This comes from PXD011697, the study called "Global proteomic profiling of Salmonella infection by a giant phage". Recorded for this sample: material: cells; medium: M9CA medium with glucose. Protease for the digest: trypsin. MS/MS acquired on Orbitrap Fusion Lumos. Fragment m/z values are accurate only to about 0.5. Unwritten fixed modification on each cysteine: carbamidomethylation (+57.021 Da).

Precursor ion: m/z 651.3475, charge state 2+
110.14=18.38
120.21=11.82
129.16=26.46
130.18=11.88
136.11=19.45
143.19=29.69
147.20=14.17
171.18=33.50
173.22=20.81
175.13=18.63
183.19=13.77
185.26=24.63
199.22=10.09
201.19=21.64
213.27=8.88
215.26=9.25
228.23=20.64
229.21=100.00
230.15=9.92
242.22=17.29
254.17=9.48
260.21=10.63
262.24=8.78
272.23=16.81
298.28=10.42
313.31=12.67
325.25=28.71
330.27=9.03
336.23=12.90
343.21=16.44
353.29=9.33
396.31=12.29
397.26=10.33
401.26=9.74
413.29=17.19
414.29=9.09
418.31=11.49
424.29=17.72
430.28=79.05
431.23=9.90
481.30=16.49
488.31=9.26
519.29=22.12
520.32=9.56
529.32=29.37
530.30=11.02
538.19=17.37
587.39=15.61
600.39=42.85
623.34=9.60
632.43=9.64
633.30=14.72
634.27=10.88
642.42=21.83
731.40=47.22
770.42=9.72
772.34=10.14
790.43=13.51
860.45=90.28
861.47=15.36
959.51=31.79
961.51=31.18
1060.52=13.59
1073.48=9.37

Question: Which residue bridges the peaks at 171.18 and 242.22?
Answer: Difference 71.04, in line with alanine (A) (residue mass 71.04).

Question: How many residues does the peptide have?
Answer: 13 amino acid residues.

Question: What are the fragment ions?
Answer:
* 175.13 = y1
* 430.28 = y4
* 529.32 = y5
* 600.39 = y6
* 731.40 = y7
* 860.45 = y8
* 959.51 = y9
* 1060.52 = y10
* 171.18 = b2
* 242.22 = b3
* 343.21 = b4
* 325.25 = b4-H2O
* 424.29 = b5-H2O
* 143.19 = a2
* 642.42 = precursor-H2O^2
* 431.23 = y4 M+1
* 530.30 = y5 M+1
* 861.47 = y8 M+1

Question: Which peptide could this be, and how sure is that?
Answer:
1. GLATVEMAVPTGR (prob. 99%)